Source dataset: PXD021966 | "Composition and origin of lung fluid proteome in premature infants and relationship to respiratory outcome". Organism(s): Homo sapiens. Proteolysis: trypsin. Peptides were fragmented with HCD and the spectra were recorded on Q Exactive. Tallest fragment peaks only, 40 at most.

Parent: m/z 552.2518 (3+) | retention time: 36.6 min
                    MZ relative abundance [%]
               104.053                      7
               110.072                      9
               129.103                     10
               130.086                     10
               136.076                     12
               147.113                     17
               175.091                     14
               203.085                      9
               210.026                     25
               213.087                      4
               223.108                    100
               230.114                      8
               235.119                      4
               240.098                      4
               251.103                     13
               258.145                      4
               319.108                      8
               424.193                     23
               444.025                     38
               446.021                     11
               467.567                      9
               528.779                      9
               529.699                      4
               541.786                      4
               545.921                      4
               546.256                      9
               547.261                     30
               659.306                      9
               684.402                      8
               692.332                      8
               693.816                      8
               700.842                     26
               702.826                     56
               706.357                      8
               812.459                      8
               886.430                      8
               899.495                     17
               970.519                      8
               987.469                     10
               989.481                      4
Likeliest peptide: SYSCQVTHEGSTVEK
Reliability: 0.90
Modified residues: none; Precursor error: +1.9 ppm; Matched intensity: 49%; Bond coverage: 5 of 14; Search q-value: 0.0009; Measured neutral mass: 1653.734 Da
Peak annotations: 110.07 -> imm. H, 129.10 -> y1-H2O, 130.09 -> y1-NH3, 136.08 -> imm. Y, 147.11 -> y1, 223.11 -> a2, 251.10 -> b2, 258.15 -> y2-H2O, 319.11 -> internal SCQ, 546.26 -> prec-H2O+++, 659.31 -> y12++, 693.82 -> y13-H2O++, 702.83 -> y13++, 886.43 -> y8, 987.47 -> y9